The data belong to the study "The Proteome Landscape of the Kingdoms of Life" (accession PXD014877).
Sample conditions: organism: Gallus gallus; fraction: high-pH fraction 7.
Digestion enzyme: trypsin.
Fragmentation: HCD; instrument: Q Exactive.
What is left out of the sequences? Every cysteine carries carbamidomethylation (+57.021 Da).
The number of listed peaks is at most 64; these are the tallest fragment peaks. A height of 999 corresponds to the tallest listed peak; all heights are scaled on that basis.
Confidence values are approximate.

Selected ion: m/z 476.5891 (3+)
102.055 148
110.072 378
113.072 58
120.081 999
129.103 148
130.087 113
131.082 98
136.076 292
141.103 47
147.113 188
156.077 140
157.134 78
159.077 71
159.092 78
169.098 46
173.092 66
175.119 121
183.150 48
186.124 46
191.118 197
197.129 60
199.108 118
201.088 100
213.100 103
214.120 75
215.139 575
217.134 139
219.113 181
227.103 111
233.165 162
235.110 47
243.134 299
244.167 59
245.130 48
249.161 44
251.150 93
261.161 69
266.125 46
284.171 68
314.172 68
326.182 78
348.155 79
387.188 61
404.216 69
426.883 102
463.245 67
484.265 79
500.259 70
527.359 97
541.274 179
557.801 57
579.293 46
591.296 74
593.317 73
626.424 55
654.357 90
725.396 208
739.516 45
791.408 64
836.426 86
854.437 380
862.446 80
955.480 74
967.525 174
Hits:
1. LEAFIEALHQEK [99%]
Intensity explained: 65% | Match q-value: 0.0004 | Taxon: Gallus gallus | Stretches of unproven order: L1-E2, Q10-E11
Peak labels: 102.055: E immonium, 110.072: H immonium, 120.081: F immonium, 129.103: y1-H2O+, 130.087: y1-NH3+, 147.113: y1+, 173.092: int(EA-CO), 191.118: int(AF-CO), 201.088: int(EA), 215.139: a2+, 219.113: int(AF), 233.165: int(FI-CO), 243.134: b2+, 251.150: int(LH), 261.161: int(FI), 266.125: int(HQ), 314.172: b3+, 348.155: int(EAF), 387.188: y3-NH3+, 404.216: y3+, 484.265: y8++, 541.274: y4+, 557.801: y9++, 593.317: y10++, 654.357: y5+, 725.396: y6+, 836.426: y7-H2O+, 854.437: y7+, 967.525: y8+